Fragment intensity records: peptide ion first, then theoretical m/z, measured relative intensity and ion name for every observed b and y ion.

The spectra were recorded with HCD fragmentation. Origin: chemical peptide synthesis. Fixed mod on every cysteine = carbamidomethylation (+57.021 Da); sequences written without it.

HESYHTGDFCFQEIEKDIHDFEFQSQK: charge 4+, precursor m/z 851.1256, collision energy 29
(147.113 35.30%) y(1) | (267.109 86.72%) b(2) | (275.171 8.52%) y(2) | (327.635 33.59%) b(5)^2+
(354.141 9.50%) b(3) | (362.203 42.43%) y(3) | (378.159 34.23%) b(6)^2+ | (406.670 16.58%) b(7)^2+
(464.183 100.00%) b(8)^2+ | (490.262 10.10%) y(4) | (517.204 28.20%) b(4) | (537.717 40.70%) b(9)^2+
(583.267 64.31%) y(9)^2+ | (617.733 75.88%) b(10)^2+ | (637.330 31.37%) y(5) | (639.809 98.97%) y(10)^2+
(654.263 32.20%) b(5) | (691.267 32.25%) b(11)^2+ | (697.323 17.30%) y(11)^2+ | (708.630 18.51%) b(17)^3+
(723.348 8.04%) y(17)^3+ | (755.296 58.01%) b(12)^2+ | (761.370 35.67%) y(12)^2+ | (766.373 36.13%) y(6)
(792.011 20.68%) b(19)^3+ | (819.818 56.69%) b(13)^2+ | (825.714 10.68%) y(19)^3+ | (825.892 21.73%) y(13)^2+
(830.354 28.88%) b(20)^3+ | (876.360 11.99%) b(14)^2+ | (882.434 48.44%) y(14)^2+ | (913.441 56.35%) y(7)
(916.746 13.87%) y(22)^3+ | (922.391 12.77%) b(22)^3+ | (927.359 17.11%) b(8) | (940.881 16.61%) b(15)^2+
(946.955 42.46%) y(15)^2+ | (962.433 20.45%) y(23)^3+ | (1010.984 30.44%) y(16)^2+ | (1028.468 70.65%) y(8)
(1045.798 27.64%) y(25)^3+ | (1062.442 61.62%) b(17)^2+ | (1074.427 16.11%) b(9) | (1084.518 47.02%) y(17)^2+
(1088.812 12.76%) y(26)^3+ | (1118.984 17.72%) b(18)^2+ | (1164.534 30.81%) y(18)^2+ | (1165.527 63.62%) y(9)
(1238.068 17.64%) y(19)^2+ | (1278.611 10.20%) y(10) | (1324.092 19.19%) y(21)^2+

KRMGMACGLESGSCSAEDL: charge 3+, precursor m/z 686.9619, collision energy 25
(132.102 39.55%) y(1) | (247.129 55.81%) y(2) | (376.171 7.81%) y(3) | (503.243 7.80%) b(9)^2+
(567.764 7.03%) b(10)^2+ | (611.280 5.08%) b(11)^2+ | (683.307 13.10%) b(13)^2+ | (763.323 20.01%) b(14)^2+
(806.839 39.43%) b(15)^2+ | (842.357 59.57%) b(16)^2+ | (906.878 86.52%) b(17)^2+ | (964.392 100.00%) b(18)^2+

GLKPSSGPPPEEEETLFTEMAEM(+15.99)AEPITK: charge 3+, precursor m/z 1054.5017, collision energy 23
(147.113 10.05%) y(1) | (248.160 22.55%) y(2) | (299.208 5.51%) b(3) | (458.297 100.00%) y(4)
(570.325 4.28%) b(6) | (587.340 13.26%) y(5) | (627.346 5.09%) b(7) | (658.377 8.75%) y(6)
(768.365 4.19%) b(15)^2+ | (805.412 9.47%) y(7) | (821.452 3.34%) b(9) | (864.415 3.31%) y(15)^2+
(898.441 4.89%) b(17)^2+ | (934.455 19.85%) y(8) | (1005.492 35.55%) y(9) | (1047.547 4.41%) b(11)
(1114.525 3.73%) b(21)^2+ | (1136.533 18.53%) y(10) | (1176.589 4.94%) b(12) | (1265.575 11.18%) y(11)
(1305.632 7.77%) b(13) | (1366.623 11.68%) y(12) | (1434.675 6.96%) b(14) | (1513.691 8.56%) y(13)

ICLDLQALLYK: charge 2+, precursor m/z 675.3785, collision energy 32
(147.113 11.71%) y(1) | (274.122 100.00%) b(2) | (310.176 25.73%) y(2) | (387.206 6.60%) b(3)
(423.260 21.92%) y(3) | (424.766 0.50%) y(7)^2+ | (502.233 12.65%) b(4) | (536.344 14.11%) y(4)
(607.381 21.63%) y(5) | (615.317 1.52%) b(5) | (618.836 10.22%) y(10)^2+ | (735.440 18.60%) y(6)
(743.376 0.81%) b(6) | (814.413 7.78%) b(7) | (848.524 25.93%) y(7) | (927.497 4.38%) b(8)
(963.551 62.50%) y(8) | (1076.635 83.35%) y(9) | (1236.666 24.62%) y(10)